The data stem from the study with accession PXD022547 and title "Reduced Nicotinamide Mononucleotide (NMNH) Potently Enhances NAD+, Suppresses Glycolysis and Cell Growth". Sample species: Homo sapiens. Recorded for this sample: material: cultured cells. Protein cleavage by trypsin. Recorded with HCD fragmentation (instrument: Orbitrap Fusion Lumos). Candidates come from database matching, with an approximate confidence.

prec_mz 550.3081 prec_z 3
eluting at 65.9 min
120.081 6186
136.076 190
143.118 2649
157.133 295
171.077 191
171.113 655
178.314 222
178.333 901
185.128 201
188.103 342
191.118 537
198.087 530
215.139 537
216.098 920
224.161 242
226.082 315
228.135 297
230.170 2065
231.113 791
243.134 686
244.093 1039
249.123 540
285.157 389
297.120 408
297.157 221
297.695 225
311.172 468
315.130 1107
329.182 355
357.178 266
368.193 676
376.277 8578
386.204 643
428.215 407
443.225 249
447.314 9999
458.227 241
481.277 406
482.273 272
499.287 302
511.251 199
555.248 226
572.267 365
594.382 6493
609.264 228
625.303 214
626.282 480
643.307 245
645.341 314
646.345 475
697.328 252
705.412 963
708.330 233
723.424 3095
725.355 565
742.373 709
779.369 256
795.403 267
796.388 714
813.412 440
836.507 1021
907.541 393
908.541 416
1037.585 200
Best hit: AVNTLNEALEFAK(+229.16)
Reliability: 0.99
Formula: C71[13C]4H122N17[15N]O23
Share of listed intensity explained: 88%
Backbone bonds with an ion: 10 of 12
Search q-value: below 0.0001
Measured neutral mass: 1647.902 Da
Stretches of unproven order: A1-V2, N6-E7
Ion assignments:
| m/z | ion |
|---|---|
| 376.277 | y1 |
| 447.314 | y2 |
| 224.161 | y2^2 |
| 594.382 | y3 |
| 297.695 | y3^2 |
| 723.424 | y4 |
| 836.507 | y5 |
| 907.541 | y6 |
| 171.113 | b2 |
| 285.157 | b3 |
| 386.204 | b4 |
| 499.287 | b5 |
| 742.373 | b7 |
| 813.412 | b8 |
| 705.412 | y4-H2O |
| 368.193 | b4-H2O |
| 481.277 | b5-H2O |
| 725.355 | b7-NH3 |
| 795.403 | b8-H2O |
| 796.388 | b8-NH3 |
| 143.118 | a2 |
| 157.133 | internal-AL-CO |
| 185.128 | internal-AL |
| 188.103 | internal-NT-CO |
| 198.087 | internal-NT-H2O |
| 215.139 | internal-TL |
| 216.098 | internal-NT |
| 226.082 | internal-NE-H2O |
| 228.135 | internal-LN |
| 243.134 | internal-LE |
| 244.093 | internal-NE |
| 297.120 | internal-NEA-H2O |
| 311.172 | internal-NTL-H2O |
| 315.130 | internal-NEA |
| 329.182 | internal-NTL |
| 357.178 | internal-LNE |
| 428.215 | internal-LNEA |
| 443.225 | internal-NTLN |
| 458.227 | internal-TLNE |
| 120.081 | F immonium |
| 230.170 | tag ion |
| 908.541 | y6 iso1 |